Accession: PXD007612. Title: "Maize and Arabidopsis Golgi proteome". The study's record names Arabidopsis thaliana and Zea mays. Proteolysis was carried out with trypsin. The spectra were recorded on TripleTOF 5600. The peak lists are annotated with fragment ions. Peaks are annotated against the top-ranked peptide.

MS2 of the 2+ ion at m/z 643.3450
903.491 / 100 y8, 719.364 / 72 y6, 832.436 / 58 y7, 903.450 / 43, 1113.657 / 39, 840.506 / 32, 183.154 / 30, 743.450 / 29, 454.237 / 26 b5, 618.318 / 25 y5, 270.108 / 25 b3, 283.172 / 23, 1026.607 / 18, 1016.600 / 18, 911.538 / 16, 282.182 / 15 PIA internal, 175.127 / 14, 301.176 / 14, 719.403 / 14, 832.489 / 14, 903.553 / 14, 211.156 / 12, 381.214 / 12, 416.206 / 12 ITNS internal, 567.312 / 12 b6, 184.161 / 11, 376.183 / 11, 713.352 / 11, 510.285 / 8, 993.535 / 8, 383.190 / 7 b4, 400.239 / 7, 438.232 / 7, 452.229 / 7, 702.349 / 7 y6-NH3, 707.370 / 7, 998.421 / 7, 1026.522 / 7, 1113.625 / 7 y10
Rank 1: GDPIAITNSLER (99%)
Chemical formula: C54H92N16O20 | Mass error: +6.3 ppm | Backbone bonds with an ion: 6 of 11 | Measured neutral mass: 1284.675 Da